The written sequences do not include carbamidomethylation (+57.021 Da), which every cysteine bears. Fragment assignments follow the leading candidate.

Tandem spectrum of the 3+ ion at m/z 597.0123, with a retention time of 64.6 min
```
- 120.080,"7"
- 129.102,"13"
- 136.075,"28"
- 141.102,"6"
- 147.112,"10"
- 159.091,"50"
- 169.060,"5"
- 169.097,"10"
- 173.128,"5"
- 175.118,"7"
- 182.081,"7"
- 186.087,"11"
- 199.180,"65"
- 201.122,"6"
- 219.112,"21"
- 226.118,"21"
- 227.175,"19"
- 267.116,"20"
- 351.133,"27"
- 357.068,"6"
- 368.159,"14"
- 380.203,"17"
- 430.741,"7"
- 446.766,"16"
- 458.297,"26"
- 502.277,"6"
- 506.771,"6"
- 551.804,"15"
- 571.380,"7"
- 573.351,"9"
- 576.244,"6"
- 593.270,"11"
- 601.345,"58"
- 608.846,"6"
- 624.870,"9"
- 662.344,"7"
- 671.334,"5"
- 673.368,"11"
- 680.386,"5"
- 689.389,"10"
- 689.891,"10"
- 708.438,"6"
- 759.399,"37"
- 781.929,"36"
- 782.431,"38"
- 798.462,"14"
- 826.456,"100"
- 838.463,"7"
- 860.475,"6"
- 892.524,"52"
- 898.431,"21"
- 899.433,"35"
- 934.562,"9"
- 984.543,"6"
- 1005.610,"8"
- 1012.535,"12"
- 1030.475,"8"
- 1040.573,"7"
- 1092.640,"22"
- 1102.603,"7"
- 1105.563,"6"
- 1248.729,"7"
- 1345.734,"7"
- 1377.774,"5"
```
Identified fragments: {"y(1)": 147.112, "y(4)": 458.297, "y(5)": 571.380, "y(6)": 708.438, "y(8)": 892.524, "y(8)++": 446.766, "y(9)": 1005.610, "y(10)": 1092.640, "y(12)": 1248.729, "y(12)++": 624.870, "y(13)": 1377.774, "y(13)++": 689.389, "y(15)++": 781.929, "b(2)": 227.175, "y(1)-H2O": 129.102, "y(13)-H2O++": 680.386, "a(2)": 199.180, "y(13)++ 13C": 689.891, "y(15)++ 13C": 782.431}
ID: LLGQEGVSLPSHLPLTK
Confidence in the match: firm
Other candidates: none in contention
Elemental formula: C81H137N21O24 | Mass error: +0.3 ppm | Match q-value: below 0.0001 | Taxon: Homo sapiens | Measured neutral mass: 1788.015 Da

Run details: The sample analysed here came from Homo sapiens. Sample details: strain: U2OS; material: cells; genotype: overexpression of TMEM55B-GFP; extract: GFP immunoprecipitation, gel bands. Peptides were produced with trypsin as the protease. Fragmentation was carried out by HCD, with Orbitrap Fusion Lumos as the instrument.